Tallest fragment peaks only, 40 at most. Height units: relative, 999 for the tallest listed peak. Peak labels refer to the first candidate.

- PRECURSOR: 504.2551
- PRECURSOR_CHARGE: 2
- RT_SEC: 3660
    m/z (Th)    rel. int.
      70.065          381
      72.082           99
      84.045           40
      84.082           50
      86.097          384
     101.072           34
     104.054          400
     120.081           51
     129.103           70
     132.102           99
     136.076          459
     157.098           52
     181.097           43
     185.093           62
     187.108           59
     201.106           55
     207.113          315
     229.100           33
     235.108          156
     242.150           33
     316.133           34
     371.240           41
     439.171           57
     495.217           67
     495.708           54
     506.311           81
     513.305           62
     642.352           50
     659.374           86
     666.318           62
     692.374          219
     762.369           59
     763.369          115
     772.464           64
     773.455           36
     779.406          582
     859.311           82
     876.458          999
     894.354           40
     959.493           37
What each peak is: 132.10 y(1) +I | 506.31 y(4) +FAR | 692.37 y(6) +GE | 779.41 y(7) +S | 876.46 y(8) +P | 229.10 b(2) +MP | 316.13 b(3) +S | 201.11 a(2) | 157.10 PS-CO internal | 185.09 PS internal | 70.07 imm. P | 84.05 imm. E-H2O | 86.10 imm. L/I | 104.05 imm. M | 120.08 imm. F
Candidate peptides: {"MPSGEFARI": "strong", "MPSQERFL": "very weak"}
More than one peptide fits the precursor and some of the fragments.
Modifications: none | Formula: C44H70N12O13S | Calculated mass: 1006.4906 Da | Mass error: +5.0 ppm | Intensity explained: 61% | Bonds covered: 5 of 8 | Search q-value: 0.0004 | Protein: Proliferating cell nuclear antigen (PCNA, P12004) | Residues: 139-147 | Taxon: Homo sapiens | Measured neutral mass: 1006.496 Da

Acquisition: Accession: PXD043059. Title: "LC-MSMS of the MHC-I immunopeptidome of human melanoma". Organism of origin: Homo sapiens. Experimental condition: extract: MHC class I immunoprecipitated peptides. Undigested sample; no protease applied. Spectrometer: orbitrap.